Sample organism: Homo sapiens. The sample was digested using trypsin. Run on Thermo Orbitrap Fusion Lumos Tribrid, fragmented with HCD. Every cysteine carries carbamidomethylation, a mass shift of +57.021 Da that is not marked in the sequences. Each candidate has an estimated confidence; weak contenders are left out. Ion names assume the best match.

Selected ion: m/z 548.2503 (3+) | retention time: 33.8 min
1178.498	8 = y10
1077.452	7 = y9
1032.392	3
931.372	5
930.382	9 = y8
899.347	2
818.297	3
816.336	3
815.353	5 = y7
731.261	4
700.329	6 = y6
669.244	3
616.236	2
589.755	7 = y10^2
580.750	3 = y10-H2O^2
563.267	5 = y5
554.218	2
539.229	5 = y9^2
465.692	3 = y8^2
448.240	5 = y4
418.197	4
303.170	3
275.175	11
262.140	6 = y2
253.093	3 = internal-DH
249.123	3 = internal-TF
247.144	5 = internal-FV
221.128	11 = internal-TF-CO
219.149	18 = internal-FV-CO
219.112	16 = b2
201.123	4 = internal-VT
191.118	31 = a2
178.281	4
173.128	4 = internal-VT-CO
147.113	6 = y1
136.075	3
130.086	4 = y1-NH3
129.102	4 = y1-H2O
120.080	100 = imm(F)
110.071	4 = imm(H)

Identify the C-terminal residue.
Lysine, written K.

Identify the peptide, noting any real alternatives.
FAFVTFDDHDSVDK
Confidence: almost certain

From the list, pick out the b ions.
b2.

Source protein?
Heterogeneous nuclear ribonucleoprotein A1 (HNRNPA1, P09651), residues 148 to 161; number of other genes with the same peptide: 2.

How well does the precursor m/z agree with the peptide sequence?
Calculated m/z: 548.2510; error: -1.2 ppm.

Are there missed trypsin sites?
None present.